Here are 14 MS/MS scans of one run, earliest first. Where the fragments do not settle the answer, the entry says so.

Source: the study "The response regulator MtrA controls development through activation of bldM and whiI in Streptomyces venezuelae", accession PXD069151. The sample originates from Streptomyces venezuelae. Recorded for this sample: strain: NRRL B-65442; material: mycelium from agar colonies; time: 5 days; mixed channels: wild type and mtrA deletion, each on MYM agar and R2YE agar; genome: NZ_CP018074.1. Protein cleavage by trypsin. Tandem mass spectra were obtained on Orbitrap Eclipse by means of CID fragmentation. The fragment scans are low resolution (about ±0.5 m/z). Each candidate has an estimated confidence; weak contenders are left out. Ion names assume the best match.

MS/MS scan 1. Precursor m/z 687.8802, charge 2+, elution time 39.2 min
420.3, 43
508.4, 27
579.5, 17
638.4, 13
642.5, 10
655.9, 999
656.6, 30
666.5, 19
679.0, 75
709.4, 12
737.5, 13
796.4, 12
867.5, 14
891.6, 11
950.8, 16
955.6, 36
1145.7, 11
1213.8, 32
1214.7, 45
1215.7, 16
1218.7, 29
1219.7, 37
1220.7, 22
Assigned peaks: y2 +GK[+304.2071] (508.4), y3 +A (579.5), y7 (955.6), b1 +[+304.2071]-D (420.3), b3 +AM[+15.9949] (638.4), b4 +A (709.4), b5 +S (796.4), prec-18^2 (679.0)
Potential peptides:
* [+304.2071]-DAM[+15.9949]ASAGK[+304.2071]	0.90

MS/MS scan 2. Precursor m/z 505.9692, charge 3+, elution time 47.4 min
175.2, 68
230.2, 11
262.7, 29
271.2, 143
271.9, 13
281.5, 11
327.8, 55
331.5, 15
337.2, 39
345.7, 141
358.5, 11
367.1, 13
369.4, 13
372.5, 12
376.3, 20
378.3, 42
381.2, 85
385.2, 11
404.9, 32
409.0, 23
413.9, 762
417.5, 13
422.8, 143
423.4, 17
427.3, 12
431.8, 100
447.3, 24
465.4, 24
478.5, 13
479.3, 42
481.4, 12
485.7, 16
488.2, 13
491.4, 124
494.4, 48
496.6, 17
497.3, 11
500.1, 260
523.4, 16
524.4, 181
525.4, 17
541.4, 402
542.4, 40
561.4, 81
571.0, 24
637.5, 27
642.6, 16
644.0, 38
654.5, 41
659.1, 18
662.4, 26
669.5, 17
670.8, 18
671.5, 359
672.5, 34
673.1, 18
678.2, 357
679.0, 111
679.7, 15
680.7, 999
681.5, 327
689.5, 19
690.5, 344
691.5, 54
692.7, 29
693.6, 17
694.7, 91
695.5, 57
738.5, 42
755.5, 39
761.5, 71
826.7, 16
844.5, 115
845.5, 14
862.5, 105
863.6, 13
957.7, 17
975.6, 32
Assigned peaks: y1 +R (175.2), y4 +PLR (541.4), y4^2 (271.2), y5 +I (654.5), y5^2 (327.8), y6 +T (755.5), y6^2 (378.3), y7^2 +A (413.9), y10^2 +ANE (571.0), b1 +[+304.2071]-A (376.3), b2 +A (447.3), b3 +N (561.4), b4 +E (690.5), b4^2 (345.7), b5 +A (761.5), b6 +T (862.5), b6^2 (431.8), b7 +I (975.6), b10^2 +PLR (671.5), y4-17 (524.4), y5-17 (637.5), y6-17 (738.5), y7-18^2 (404.9), b6-18 (844.5), b6-18^2 (422.8), b7-18^2 (479.3), b5^2 or y10^3 (381.2), prec-18^3 (500.1), y4-17 isotope (525.4), y4 isotope (542.4), b4 isotope (691.5), b6-18 isotope (845.5), b6 isotope (863.6)
Potential peptides:
* [+304.2071]-AANEATIPLRR	0.99

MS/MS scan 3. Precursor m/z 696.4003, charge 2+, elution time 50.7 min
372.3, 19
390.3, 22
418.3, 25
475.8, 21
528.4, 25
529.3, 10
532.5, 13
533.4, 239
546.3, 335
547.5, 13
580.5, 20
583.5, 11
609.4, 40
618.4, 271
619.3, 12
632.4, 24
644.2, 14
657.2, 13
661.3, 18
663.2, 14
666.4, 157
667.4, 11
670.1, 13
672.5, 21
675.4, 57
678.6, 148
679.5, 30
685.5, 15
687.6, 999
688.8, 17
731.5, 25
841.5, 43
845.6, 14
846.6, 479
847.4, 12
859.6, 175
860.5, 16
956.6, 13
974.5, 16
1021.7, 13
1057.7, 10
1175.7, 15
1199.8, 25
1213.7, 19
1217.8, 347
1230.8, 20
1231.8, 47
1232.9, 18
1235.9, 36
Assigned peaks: y5 (546.3), y8 +VVD (859.6), b1 +[+304.2071]-L (418.3), b2 +D (533.4), b3 +V (632.4), b4 +V (731.5), b5 +D (846.6), b9 (1217.8), y5-18 (528.4), y8-18 (841.5), b9-18 (1199.8), a1 (390.3), prec-18^2 (687.6), y5 isotope (547.5), b5 isotope (847.4), y8 isotope (860.5)
Potential peptides:
* [+304.2071]-LDVVDASGRR	0.99

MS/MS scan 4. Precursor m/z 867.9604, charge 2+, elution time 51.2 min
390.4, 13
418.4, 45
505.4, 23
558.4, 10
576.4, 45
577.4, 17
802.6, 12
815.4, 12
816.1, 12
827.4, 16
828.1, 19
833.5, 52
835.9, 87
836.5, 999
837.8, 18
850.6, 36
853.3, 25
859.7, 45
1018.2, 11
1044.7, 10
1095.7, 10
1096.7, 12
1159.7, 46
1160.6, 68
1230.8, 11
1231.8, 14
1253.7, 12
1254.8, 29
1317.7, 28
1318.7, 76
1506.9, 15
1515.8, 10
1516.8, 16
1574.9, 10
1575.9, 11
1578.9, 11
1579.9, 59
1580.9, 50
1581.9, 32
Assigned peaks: y11 (1159.7), y13 +SA (1317.7), b1 +[+304.2071]-I (418.4), b2 +S (505.4), b3 +A (576.4), b5 +PE (802.6), b3-18 (558.4), a1 (390.4)
Potential peptides:
* [+304.2071]-ISAPEQNGGAAM[+15.9949]LR	0.90

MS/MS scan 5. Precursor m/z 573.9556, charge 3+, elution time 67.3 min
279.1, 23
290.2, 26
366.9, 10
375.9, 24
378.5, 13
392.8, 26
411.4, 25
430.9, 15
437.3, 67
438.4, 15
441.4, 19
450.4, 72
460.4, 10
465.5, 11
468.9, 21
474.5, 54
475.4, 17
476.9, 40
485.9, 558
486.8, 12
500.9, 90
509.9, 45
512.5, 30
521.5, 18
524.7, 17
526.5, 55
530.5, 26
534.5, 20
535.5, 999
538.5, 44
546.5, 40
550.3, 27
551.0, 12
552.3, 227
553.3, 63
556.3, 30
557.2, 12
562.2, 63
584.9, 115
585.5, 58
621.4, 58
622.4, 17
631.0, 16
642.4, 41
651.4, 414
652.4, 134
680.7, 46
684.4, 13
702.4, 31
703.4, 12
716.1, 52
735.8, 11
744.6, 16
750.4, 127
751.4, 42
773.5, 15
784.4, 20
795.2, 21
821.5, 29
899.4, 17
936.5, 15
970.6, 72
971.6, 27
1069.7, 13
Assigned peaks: y2 +DR (290.2), y3 +F (437.3), y4 +D (552.3), y5 +V (651.4), y6 +V (750.4), y6^2 (375.9), y7 +A (821.5), y7^2 (411.4), y8 +D (936.5), y8^2 (468.9), b4 (621.4), b5 +Y (784.4), b6^2 +D (450.4), b7 +A (970.6), b7^2 (485.9), b8^2 +V (535.5), b9^2 +V (584.9), b10^2 +D (642.4), y3 isotope (438.4), y4 isotope (553.3), b4 isotope (622.4), y5 isotope (652.4), y6 isotope (751.4), b7 isotope (971.6)
Potential peptides:
* [+304.2071]-TSGAYDAVVDFDR	0.99

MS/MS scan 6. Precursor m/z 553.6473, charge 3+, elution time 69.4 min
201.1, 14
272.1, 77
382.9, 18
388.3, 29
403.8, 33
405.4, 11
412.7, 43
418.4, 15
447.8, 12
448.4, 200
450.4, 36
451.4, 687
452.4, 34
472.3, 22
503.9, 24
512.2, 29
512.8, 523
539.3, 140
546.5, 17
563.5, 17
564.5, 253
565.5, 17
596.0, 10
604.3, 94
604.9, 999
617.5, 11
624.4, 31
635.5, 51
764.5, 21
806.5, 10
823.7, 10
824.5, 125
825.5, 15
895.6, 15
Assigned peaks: y1 +K[+304.2071] (451.4), y2 +L (564.5), y3 +A (635.5), y4 +E (764.5), b3 +[+304.2071]-DGM[+15.9949] (624.4), b5 +SL (824.5), b5^2 (412.7), b6^2 +A (448.4), b7^2 +E (512.8), b9^2 +AL (604.9), b5-18^2 (403.8), b7-18^2 (503.9), b8-18^2 (539.3), y1 isotope (452.4), y2 isotope (565.5), b5 isotope (825.5)
Potential peptides:
* [+304.2071]-DGM[+15.9949]SLAEALK[+304.2071]	0.99

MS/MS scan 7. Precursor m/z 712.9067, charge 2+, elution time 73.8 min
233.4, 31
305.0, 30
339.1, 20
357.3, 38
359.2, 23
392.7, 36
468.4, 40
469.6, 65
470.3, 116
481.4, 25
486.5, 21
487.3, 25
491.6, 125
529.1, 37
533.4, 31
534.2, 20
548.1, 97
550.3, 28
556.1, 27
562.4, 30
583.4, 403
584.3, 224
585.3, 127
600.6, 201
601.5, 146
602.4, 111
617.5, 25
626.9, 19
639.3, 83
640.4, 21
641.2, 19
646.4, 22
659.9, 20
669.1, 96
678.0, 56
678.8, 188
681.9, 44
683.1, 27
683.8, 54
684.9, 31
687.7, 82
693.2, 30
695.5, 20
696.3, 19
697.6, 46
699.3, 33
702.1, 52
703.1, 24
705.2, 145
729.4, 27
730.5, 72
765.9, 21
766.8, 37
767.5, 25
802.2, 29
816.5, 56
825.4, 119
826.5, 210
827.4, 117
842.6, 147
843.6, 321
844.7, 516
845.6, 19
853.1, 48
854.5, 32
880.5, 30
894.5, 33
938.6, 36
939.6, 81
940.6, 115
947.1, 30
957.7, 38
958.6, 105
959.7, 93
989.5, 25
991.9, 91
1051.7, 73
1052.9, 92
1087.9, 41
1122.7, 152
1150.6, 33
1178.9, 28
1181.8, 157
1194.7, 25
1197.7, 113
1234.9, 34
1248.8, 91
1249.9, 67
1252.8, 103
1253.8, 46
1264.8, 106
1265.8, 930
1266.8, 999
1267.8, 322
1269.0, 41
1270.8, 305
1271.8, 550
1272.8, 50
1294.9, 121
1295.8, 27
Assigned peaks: y4 (487.3), y5 +L (600.6), y6 +E (729.4), y7 +I (842.6), y8 +D (957.7), b1 +[+304.2071]-Y (468.4), b2 +D (583.4), b4 +IE (825.4), b5 +L (938.6), b6 +L (1051.7), y3-17 (357.3), y8-18 (939.6), y8-17 (940.6), y4-17 or y8-18^2 (470.3)
Potential peptides:
* [+304.2071]-YDIELLQAR	0.90

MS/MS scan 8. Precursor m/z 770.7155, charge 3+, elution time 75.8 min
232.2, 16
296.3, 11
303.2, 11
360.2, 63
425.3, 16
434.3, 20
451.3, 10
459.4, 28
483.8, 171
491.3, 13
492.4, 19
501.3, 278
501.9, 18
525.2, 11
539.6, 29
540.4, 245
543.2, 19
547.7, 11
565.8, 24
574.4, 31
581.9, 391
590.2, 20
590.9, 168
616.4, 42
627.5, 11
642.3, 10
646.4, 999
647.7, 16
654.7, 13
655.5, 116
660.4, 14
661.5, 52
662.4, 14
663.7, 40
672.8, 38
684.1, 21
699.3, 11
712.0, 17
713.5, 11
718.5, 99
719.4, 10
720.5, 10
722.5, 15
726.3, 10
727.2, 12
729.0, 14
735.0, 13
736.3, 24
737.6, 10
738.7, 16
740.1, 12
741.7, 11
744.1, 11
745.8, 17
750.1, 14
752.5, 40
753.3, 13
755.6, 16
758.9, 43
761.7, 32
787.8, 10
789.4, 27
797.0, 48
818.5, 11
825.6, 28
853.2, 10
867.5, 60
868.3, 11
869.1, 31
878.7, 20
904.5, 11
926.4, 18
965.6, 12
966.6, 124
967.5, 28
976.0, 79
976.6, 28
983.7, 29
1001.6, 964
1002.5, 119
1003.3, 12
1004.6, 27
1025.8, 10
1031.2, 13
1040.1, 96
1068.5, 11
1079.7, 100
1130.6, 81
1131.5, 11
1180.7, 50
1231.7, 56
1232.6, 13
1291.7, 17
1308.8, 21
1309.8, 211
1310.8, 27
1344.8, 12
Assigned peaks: y4 (360.2), y5 +V (459.4), y6 +D (574.4), y7 +S (661.5), y8 +G (718.5), y9 +A (789.4), y11 +PD (1001.6), y11^2 (501.3), y12 +E (1130.6), y12^2 (565.8), y13 +T (1231.7), y13^2 (616.4), y14^2 +L (672.8), b5 (867.5), b6 +V (966.6), b6^2 (483.8), b7 +L (1079.7), b7^2 (540.4), b8 +T (1180.7), b8^2 (590.9), b9 +E (1309.8), b9^2 (655.5), b11^2 +PD (761.7), b12^2 +A (797.0), b13^2 +G (825.6), b14^2 +S (869.1), b16^2 +DV (976.0), b17^2 +G (1004.6), b18^2 +A (1040.1), y11-18 (983.7), b8-18^2 (581.9), b9-18^2 (646.4), b11-18^2 (752.5), y7 isotope (662.4), y8 isotope (719.4), b6 isotope (967.5), y11 isotope (1002.5), y12 isotope (1131.5), y13 isotope (1232.6), b9 isotope (1310.8)
Potential peptides:
* [+304.2071]-WGSTMVLTEPDAGSDVGAGR	0.99

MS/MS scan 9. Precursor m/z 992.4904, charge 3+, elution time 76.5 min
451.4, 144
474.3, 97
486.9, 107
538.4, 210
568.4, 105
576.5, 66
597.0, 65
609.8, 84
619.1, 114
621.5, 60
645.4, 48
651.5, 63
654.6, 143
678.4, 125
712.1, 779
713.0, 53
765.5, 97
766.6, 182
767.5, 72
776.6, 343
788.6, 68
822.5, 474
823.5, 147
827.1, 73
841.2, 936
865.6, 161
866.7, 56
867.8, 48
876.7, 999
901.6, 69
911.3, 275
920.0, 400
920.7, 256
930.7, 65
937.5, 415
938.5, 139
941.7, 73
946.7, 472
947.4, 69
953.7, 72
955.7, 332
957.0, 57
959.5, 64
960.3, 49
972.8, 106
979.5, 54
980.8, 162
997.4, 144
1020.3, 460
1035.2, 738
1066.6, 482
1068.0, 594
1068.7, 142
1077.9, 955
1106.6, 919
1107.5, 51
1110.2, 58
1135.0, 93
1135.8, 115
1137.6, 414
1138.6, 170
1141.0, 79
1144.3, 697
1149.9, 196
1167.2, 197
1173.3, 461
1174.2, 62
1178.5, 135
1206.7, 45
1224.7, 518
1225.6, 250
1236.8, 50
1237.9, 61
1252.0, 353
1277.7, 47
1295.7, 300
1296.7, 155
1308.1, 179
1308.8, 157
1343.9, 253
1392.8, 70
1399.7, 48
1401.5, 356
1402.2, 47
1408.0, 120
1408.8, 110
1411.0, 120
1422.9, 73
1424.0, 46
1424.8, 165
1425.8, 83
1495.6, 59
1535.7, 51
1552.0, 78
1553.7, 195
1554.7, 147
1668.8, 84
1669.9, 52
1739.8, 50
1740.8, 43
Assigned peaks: y4 (474.3), y5 +F (621.5), y6 +G (678.4), y7 +S (765.5), y8 +G (822.5), y9 +D (937.5), y10 +E (1066.6), y11 +A (1137.6), y12 +S (1224.7), y13 +A (1295.7), y14 +E (1424.8), y15 +E (1553.7), y16 +D (1668.8), y17 +A (1739.8), y22^2 (1144.3), b2 +[+304.2071]-RD (576.5), b4 +IV (788.6), b5 +L (901.6), b5^2 (451.4), b6 +A (972.8), b6^2 (486.9), b7 +Y (1135.8), b7^2 (568.4), b8 +T (1236.8), b8^2 (619.1), b9^2 +A (654.6), b10 +D (1422.9), b10^2 (712.1), b11 +E (1552.0), b11^2 (776.6), b12^2 +E (841.2), b13^2 +A (876.7), b14^2 +S (920.0), b15^2 +A (955.7), b16^2 +E (1020.3), b17^2 +D (1077.9), b19^2 +GS (1149.9), b20^2 +G (1178.5), b21^2 +F (1252.0), b22^2 +L (1308.1), b23^2 +A (1343.9), b24^2 +D (1401.5), y12-18 (1206.7), y13-18 (1277.7), y15-18 (1535.7), b14-18^2 (911.3), b15-18^2 (946.7), b17-18^2 (1068.7), y8 isotope (823.5), y9 isotope (938.5), y11 isotope (1138.6), y12 isotope (1225.6), y13 isotope (1296.7), b10 isotope (1424.0), y14 isotope (1425.8), y15 isotope (1554.7), y16 isotope (1669.9), y17 isotope (1740.8)
Potential peptides:
* [+304.2071]-RDIVLAYTADEEASAEDGSGFLADR	0.99

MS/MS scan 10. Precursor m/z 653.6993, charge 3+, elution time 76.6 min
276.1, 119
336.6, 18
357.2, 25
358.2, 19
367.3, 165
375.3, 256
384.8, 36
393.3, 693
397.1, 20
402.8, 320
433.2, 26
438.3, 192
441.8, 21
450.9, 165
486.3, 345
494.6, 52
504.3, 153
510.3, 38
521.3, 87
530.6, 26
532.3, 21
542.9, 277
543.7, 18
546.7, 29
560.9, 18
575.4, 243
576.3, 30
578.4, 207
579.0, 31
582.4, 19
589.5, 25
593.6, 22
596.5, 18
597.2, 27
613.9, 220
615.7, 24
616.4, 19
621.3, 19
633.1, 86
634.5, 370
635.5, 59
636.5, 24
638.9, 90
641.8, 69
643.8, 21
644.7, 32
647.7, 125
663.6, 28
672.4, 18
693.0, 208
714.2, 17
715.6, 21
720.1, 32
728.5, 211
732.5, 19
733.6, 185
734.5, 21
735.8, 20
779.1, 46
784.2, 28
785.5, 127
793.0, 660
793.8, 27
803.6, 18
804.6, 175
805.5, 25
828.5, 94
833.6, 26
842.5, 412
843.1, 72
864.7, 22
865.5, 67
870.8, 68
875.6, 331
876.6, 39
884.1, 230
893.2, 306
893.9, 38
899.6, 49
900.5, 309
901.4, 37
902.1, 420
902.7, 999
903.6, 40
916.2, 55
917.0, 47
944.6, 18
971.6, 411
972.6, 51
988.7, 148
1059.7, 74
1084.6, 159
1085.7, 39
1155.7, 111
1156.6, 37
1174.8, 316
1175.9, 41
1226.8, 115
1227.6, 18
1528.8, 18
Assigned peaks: y6 (715.6), y9 +GAQ (971.6), y9^2 (486.3), y10 +I (1084.6), y10^2 (542.9), y11 +A (1155.7), y11^2 (578.4), y12 +A (1226.8), y13^2 +V (663.6), b3 +[+304.2071]-DDV (634.5), b4 +V (733.6), b5 +A (804.6), b6 +A (875.6), b7 +I (988.7), b15^2 (893.2), b15-18^2 (884.1), y12^2 or b10-18^2 (613.9), prec-18^3 (647.7), b3 isotope (635.5), b4 isotope (734.5), b5 isotope (805.5), b6 isotope (876.6), y9 isotope (972.6), y10 isotope (1085.7), y11 isotope (1156.6), y12 isotope (1227.6)
Potential peptides:
* [+304.2071]-DDVVAAIGAQNLVDVR	0.75
* [+304.2071]-DDVVAAIAGQNLVDVR	0.10
Two adjacent residues could be the other way round.

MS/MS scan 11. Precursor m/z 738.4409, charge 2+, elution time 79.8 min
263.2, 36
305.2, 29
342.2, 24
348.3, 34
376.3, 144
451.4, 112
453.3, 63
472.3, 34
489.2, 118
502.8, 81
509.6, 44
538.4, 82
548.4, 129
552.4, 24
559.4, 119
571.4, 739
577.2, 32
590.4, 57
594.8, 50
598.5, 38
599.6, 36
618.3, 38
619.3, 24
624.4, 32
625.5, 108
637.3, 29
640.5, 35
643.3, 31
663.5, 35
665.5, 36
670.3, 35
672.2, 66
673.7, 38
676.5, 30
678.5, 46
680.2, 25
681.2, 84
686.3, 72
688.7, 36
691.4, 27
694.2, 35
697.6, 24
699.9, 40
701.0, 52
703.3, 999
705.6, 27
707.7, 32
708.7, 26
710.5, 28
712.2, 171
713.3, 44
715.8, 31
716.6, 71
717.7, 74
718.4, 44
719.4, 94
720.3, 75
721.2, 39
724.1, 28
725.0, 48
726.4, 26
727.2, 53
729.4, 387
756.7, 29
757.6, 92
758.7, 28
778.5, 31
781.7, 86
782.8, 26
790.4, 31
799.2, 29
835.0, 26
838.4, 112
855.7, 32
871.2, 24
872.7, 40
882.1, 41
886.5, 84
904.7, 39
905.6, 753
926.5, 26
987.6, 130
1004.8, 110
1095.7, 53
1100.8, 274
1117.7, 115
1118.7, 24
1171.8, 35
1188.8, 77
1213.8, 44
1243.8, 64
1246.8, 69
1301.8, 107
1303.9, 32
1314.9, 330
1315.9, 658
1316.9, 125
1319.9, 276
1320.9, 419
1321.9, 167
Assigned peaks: y5 (571.4), y7 +AD (757.6), y8 +E (886.5), y9 +T (987.6), y10 +L (1100.8), b1 +[+304.2071]-A (376.3), b3 +LT (590.4), b4 +E (719.4), b5 +A (790.4), b6 +D (905.6), b7 +V (1004.8), b8 +L (1117.7), b9 +A (1188.8), b10 +L (1301.8), y3-17 (342.2), a1 (348.3), a4 (691.4), prec-18^2 (729.4), y7 isotope (758.7), b8 isotope (1118.7)
Potential peptides:
* [+304.2071]-ALTEADVLALR	0.99

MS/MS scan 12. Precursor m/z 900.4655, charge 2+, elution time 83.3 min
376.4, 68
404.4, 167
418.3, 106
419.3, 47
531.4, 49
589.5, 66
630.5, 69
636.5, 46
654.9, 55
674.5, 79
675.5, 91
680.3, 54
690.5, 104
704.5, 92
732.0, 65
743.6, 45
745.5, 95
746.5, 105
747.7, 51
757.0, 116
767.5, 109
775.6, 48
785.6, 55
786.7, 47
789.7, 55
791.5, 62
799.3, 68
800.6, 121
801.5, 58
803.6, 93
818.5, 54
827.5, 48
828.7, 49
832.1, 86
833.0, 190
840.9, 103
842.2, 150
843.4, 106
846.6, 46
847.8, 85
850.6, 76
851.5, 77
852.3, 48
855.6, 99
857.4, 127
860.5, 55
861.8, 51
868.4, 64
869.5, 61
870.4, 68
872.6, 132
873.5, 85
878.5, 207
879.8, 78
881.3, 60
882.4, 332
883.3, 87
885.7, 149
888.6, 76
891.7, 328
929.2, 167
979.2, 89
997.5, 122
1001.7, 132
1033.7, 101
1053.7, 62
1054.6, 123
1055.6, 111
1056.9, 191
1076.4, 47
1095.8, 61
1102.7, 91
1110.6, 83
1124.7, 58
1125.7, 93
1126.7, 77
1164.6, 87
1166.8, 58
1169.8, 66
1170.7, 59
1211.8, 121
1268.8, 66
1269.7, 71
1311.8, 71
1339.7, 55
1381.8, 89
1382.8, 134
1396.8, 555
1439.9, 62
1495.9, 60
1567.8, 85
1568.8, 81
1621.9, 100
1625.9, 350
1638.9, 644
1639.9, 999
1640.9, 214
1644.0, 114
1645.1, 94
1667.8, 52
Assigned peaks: y5 (636.5), y6 +M (767.5), y8 +TE (997.5), y9 +L (1110.6), y10 +T (1211.8), y11 +Q (1339.7), y12 +G (1396.8), b1 +[+304.2071]-V (404.4), b3 +GQ (589.5), b4 +T (690.5), b5 +L (803.6), b7 +TE (1033.7), b8 +M (1164.6), b9 +F (1311.8), b10 +Q (1439.9), b12 +AD (1625.9), y7-18 (878.5), b5-18 (785.6), a1 (376.4), a5 (775.6), prec-18^2 (891.7)
Potential peptides:
* [+304.2071]-VGQTLTEMFQADR	0.50
* [+304.2071]-VGQTITEMFQADR	0.50
I/L variants: identical fragment masses.

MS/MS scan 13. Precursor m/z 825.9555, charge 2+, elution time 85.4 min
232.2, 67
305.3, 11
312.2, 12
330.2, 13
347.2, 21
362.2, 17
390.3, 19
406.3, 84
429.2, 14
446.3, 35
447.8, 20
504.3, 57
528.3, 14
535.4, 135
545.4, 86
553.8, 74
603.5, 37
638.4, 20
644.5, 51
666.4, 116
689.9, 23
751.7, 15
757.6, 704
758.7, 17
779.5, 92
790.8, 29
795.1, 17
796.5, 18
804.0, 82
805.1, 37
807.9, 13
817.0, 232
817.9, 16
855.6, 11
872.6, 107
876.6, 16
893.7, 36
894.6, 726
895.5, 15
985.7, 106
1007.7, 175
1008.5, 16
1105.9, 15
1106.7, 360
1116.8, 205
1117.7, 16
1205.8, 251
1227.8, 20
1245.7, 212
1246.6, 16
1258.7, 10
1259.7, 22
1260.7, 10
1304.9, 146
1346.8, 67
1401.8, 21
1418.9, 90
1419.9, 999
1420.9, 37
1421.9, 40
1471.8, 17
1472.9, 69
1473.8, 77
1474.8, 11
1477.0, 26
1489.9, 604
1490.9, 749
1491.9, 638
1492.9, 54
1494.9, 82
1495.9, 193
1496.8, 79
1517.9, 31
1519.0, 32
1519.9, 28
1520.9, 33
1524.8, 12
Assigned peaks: y2 +GR (232.2), y3 +D (347.2), y4 +V (446.3), y5 +V (545.4), y7 +VI (757.6), y8 +D (872.6), y9 +L (985.7), y10 +M (1116.8), y11 +E (1245.7), b1 +[+304.2071]-T (406.3), b2 +E (535.4), b3 +M (666.4), b4 +L (779.5), b5 +D (894.6), b7 +VI (1106.7), b8 +V (1205.8), b9 +V (1304.9), b10 +D (1419.9), b11 +G (1477.0), b5-18 (876.6), b10-18 (1401.8), a3 (638.4), prec-18^2 (817.0), y7 isotope (758.7), b5 isotope (895.5), y10 isotope (1117.7), y11 isotope (1246.6), b10 isotope (1420.9)
Potential peptides:
* [+304.2071]-TEMLDVIVVDGR	0.65
* [+304.2071]-TEMLDIVVVDGR	0.30
Two adjacent residues could be the other way round.

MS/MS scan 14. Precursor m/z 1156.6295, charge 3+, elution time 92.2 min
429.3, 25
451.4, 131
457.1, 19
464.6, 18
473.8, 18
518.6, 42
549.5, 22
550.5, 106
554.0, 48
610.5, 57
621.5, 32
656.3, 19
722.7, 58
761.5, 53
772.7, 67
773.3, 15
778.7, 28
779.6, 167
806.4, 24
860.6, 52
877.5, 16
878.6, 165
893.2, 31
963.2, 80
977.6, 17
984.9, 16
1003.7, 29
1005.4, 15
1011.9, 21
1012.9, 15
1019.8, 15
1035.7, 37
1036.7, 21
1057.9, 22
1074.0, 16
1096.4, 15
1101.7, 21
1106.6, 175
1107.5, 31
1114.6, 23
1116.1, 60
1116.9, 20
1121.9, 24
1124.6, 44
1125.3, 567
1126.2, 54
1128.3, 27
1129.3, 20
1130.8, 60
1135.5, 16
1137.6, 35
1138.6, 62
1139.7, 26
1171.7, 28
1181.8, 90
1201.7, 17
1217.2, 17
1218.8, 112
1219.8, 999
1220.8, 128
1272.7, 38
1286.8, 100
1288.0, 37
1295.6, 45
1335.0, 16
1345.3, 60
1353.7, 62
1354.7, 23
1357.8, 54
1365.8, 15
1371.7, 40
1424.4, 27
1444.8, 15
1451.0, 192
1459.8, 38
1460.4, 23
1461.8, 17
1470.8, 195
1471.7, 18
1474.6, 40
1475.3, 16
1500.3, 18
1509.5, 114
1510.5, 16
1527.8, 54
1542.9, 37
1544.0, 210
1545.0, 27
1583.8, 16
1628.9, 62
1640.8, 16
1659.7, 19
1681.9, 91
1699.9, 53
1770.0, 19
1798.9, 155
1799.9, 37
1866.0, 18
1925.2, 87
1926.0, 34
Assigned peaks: y1 +K[+304.2071] (451.4), y2 +V (550.5), y3 +A (621.5), y4 +T (722.7), y5 +G (779.6), y6 +V (878.6), y15 (1925.2), y15^2 (963.2), y18^2 +PQV (1125.3), y19^2 +L (1181.8), y26^2 (1474.6), b5 (806.4), b8 +SAA (1035.7), b9 +A (1106.6), b10 +L (1219.8), b12 +PQ (1444.8), b13 +V (1544.0), b15 +PE (1770.0), b23^2 (1345.3), b25^2 +GT (1424.4), b26^2 +A (1459.8), b27^2 +V (1509.5), y6-18 (860.6), y16-18^2 (1003.7), b22-18^2 (1286.8), b26-18^2 (1451.0), b8 isotope (1036.7), b9 isotope (1107.5), b10 isotope (1220.8), b13 isotope (1545.0), y15 isotope (1926.0)
Potential peptides:
* [+304.2071]-DTLATSAAALPQVPEESQFETVVGTAVK[+304.2071]	0.99